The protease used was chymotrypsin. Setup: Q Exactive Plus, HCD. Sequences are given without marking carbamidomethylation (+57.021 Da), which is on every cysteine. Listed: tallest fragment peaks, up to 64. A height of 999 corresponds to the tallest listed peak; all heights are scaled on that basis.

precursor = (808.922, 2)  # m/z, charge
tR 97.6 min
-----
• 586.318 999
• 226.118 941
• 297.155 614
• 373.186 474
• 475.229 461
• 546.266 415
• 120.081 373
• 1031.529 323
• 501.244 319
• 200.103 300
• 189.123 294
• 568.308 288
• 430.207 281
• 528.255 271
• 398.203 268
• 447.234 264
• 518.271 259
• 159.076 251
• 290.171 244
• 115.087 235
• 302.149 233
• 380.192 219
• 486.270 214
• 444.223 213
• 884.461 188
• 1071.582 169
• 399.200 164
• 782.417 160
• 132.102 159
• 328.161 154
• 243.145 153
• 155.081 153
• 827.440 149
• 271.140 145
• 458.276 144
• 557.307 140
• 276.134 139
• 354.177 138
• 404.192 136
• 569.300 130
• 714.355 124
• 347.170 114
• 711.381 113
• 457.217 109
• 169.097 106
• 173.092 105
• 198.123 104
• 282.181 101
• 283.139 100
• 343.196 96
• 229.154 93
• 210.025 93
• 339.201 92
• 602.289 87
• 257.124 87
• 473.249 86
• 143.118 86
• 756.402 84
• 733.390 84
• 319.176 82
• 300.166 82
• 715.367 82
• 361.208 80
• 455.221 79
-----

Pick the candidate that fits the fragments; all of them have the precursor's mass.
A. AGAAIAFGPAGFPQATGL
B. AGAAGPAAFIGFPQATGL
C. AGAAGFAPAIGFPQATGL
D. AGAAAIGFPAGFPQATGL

C: AGAAGFAPAIGFPQATGL.

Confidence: 99%
Explained peaks:
- 120.081: imm(F)
- 132.102: y1
- 155.081: internal AT-H2O
- 159.076: internal TG
- 169.097: internal AP
- 173.092: internal AT
- 189.123: y2
- 198.123: internal PQ-CO
- 200.103: b3
- 226.118: internal PQ
- 243.145: a4
- 257.124: internal GAAG
- 271.140: b4
- 276.134: internal AGF
- 282.181: internal PAI
- 290.171: y3
- 297.155: internal PQA
- 300.166: a5
- 302.149: internal GFP
- 328.161: b5
- 339.201: internal PAIG
- 343.196: y4-H2O
- 347.170: internal AAGF
- 361.208: y4
- 373.186: internal FPQ
- 398.203: internal PQAT
- 430.207: internal GFPQ
- 444.223: internal FPQA
- 447.234: a6
- 455.221: internal PQATG
- 457.217: b6-H2O
- 475.229: b6
- 486.270: internal PAIGF
- 518.271: a7
- 528.255: b7-H2O
- 546.266: b7
- 568.308: y6-H2O
- 586.318: y6
- 714.355: b9
- 733.390: y7
- 827.440: b10
- 884.461: b11
- 1031.529: b12
- 1071.582: y11